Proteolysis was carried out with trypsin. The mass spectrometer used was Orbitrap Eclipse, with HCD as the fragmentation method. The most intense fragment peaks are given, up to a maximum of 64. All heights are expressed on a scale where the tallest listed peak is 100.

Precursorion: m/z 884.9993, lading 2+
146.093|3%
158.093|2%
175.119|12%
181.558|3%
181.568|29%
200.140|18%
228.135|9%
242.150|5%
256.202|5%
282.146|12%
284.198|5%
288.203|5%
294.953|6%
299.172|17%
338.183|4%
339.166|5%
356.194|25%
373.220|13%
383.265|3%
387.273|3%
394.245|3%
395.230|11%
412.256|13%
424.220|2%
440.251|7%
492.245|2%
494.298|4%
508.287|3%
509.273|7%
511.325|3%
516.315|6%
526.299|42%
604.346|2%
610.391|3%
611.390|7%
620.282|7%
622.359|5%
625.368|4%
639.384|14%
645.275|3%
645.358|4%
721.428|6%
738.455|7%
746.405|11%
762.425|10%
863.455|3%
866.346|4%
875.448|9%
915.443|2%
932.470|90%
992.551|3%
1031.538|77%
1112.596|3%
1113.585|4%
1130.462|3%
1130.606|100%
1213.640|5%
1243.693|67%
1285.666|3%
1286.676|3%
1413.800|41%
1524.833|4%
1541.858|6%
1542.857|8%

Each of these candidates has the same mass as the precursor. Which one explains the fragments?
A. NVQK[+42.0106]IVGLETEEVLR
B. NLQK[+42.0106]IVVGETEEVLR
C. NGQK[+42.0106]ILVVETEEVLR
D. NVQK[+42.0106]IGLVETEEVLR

Option: B; peptide: NLQK[+42.0106]IVVGETEEVLR.

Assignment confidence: very strong
Explained peaks: 175.119 y1 +R, 288.203 y2 +L, 387.273 y3 +V, 516.315 y4 +E, 645.358 y5 +E, 746.405 y6 +T, 875.448 y7 +E, 932.470 y8 +G, 1031.538 y9 +V, 1130.606 y10 +V, 1243.693 y11 +I, 1413.800 y12 +K[+42.0106], 1541.858 y13 +Q, 228.135 b2 +NL, 356.194 b3 +Q, 526.299 b4 +K[+42.0106], 639.384 b5 +I, 738.455 b6 +V, 158.093 y1-NH3, 915.443 y8-NH3, 1112.596 y10-H2O, 1113.585 y10-NH3, 1524.833 y13-NH3, 762.425 y13-H2O++, 338.183 b3-H2O, 339.166 b3-NH3, 508.287 b4-H2O, 509.273 b4-NH3, 721.428 b6-NH3, 200.140 a2, 611.390 a5, 242.150 int(LQ), 256.202 int(K[+42.0106]I-CO), 284.198 int(K[+42.0106]I), 299.172 int(QK[+42.0106]), 383.265 int(K[+42.0106]IV), 412.256 int(LQK[+42.0106]), 511.325 int(QK[+42.0106]IV), 1542.857 y13 M+1